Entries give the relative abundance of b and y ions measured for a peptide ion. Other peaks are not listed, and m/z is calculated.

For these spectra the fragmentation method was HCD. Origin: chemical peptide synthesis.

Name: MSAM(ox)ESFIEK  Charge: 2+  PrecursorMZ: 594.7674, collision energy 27
[147.113,25] "y1";
[219.080,61] "b2";
[276.155,24] "y2";
[290.117,18] "b3";
[389.239,16] "y3";
[437.152,11] "b4";
[450.213,31] "y7++";
[485.731,67] "y8++";
[529.247,44] "y9++";
[536.308,12] "y4";
[566.195,6] "b5";
[623.340,40] "y5";
[653.227,3] "b6";
[752.383,64] "y6";
[800.295,5] "b7";
[899.418,57] "y7";
[913.379,4] "b8";
[970.455,83] "y8";
[1042.422,3] "b9";
[1057.487,100] "y9"

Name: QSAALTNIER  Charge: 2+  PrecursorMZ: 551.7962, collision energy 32
[175.119,18] "y1";
[216.098,14] "b2";
[287.135,11] "b3";
[304.162,8] "y2";
[316.672,1] "y5++";
[358.172,3] "b4";
[373.214,1] "y6++";
[417.246,7] "y3";
[471.256,1] "b5";
[531.289,26] "y4";
[632.336,100] "y5";
[745.420,58] "y6";
[799.431,2] "b8";
[816.457,41] "y7";
[887.495,51] "y8";
[928.473,1] "b9";
[974.527,19] "y9"

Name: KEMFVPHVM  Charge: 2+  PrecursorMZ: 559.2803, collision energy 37
[150.058,11] "y1";
[249.127,15] "y2";
[258.145,13] "b2";
[318.165,2] "b5++";
[386.186,29] "y3";
[389.185,7] "b3";
[435.221,20] "b7++";
[483.238,100] "y4";
[536.254,13] "b4";
[582.307,7] "y5";
[635.322,72] "b5";
[729.375,3] "y6";
[732.375,42] "b6";
[860.416,7] "y7";
[869.434,15] "b7";
[989.458,5] "y8"

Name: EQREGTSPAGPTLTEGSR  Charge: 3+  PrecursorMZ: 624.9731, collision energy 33
[175.119,7] "y1";
[258.108,2] "b2";
[262.151,2] "y2";
[275.135,1] "y5++";
[319.172,29] "y3";
[351.164,1] "b6++";
[382.201,1] "y7++";
[394.680,3] "b7++";
[414.210,5] "b3";
[430.727,49] "y8++";
[443.207,5] "b8++";
[448.215,25] "y4";
[459.238,8] "y9++";
[478.725,3] "b9++";
[507.236,5] "b10++";
[543.283,23] "y11++";
[549.263,100] "y5";
[586.799,2] "y12++";
[600.274,4] "b5";
[606.286,2] "b12++";
[662.347,65] "y6";
[701.321,11] "b6";
[730.355,1] "y15++";
[763.394,59] "y7";
[788.353,70] "b7";
[808.405,7] "y16++";
[860.447,78] "y8";
[885.406,2] "b8";
[917.469,72] "y9";
[956.443,44] "b9";
[988.506,34] "y10";
[1013.465,63] "b10";
[1085.559,11] "y11";
[1172.591,1] "y12";
[1211.565,2] "b12"

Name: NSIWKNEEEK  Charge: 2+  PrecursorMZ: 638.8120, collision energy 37
[147.113,32] "y1";
[202.082,83] "b2";
[276.155,32] "y2";
[315.166,47] "b3";
[388.693,1] "y6++";
[405.198,11] "y3";
[481.733,17] "y7++";
[501.238,16] "b8++";
[501.246,16] "b4";
[534.241,18] "y4";
[538.275,10] "y8++";
[581.791,11] "y9++";
[629.341,1] "b5";
[648.284,76] "y5";
[743.383,3] "b6";
[776.378,70] "y6";
[872.426,4] "b7";
[962.458,100] "y7";
[1001.469,1] "b8";
[1075.542,15] "y8";
[1162.574,3] "y9"

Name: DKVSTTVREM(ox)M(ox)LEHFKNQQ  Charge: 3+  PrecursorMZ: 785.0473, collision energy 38
[147.076,55] "y1";
[244.129,100] "b2";
[275.135,9] "y2";
[343.198,58] "b3";
[389.178,9] "y3";
[430.230,6] "b4";
[517.273,37] "y4";
[664.341,21] "y5";
[801.400,15] "y6";
[930.443,9] "y7"

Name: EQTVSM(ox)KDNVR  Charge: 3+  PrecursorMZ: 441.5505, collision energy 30
[175.119,9] "y1";
[258.108,5] "b2";
[274.187,4] "y2";
[316.180,11] "y5++";
[388.230,12] "y3";
[389.697,11] "y6++";
[433.213,100] "y7++";
[482.748,22] "y8++";
[503.257,30] "y4";
[533.271,34] "y9++";
[631.352,33] "y5";
[778.388,2] "y6";
[865.420,13] "y7"

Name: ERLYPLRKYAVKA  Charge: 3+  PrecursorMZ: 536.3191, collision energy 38
[159.113,2] "y3++";
[218.150,36] "y2";
[286.151,8] "b2";
[330.179,3] "b5++";
[399.235,5] "b3";
[464.772,11] "b7++";
[528.819,17] "b8++";
[562.298,16] "b4";
[610.351,33] "b9++";
[645.870,100] "b10++";
[695.404,81] "b11++";
[772.435,8] "b6"

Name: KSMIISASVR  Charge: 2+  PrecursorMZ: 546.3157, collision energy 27
[175.119,8] "y1";
[216.134,12] "b2";
[274.187,1] "y2";
[347.175,6] "b3";
[361.219,3] "y3";
[373.232,1] "y7++";
[432.257,13] "y4";
[460.259,16] "b4";
[519.289,38] "y5";
[573.343,12] "b5";
[632.373,68] "y6";
[660.375,1] "b6";
[745.457,33] "y7";
[818.444,1] "b8";
[876.497,46] "y8";
[963.529,100] "y9"

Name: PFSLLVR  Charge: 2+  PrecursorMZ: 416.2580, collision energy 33
[175.119,23] "y1";
[245.128,14] "b2";
[274.187,4] "y2";
[332.160,6] "b3";
[387.271,9] "y3";
[500.355,11] "y4";
[587.388,100] "y5";
[734.456,86] "y6"

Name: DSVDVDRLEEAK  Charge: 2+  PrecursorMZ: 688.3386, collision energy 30
[147.113,80] "y1";
[203.066,28] "b2";
[218.150,100] "y2";
[302.135,12] "b3";
[347.193,23] "y3";
[373.214,5] "y6++";
[417.162,25] "b4";
[476.235,9] "y4";
[480.261,35] "y8++";
[515.246,5] "b9++";
[516.230,5] "b5";
[537.775,14] "y9++";
[587.309,24] "y10++";
[589.319,7] "y5";
[630.825,70] "y11++";
[745.420,21] "y6";
[787.358,12] "b7";
[860.447,23] "y7";
[900.442,9] "b8";
[959.516,18] "y8";
[1029.485,30] "b9";
[1074.543,48] "y9";
[1158.527,65] "b10";
[1173.611,8] "y10";
[1229.564,31] "b11"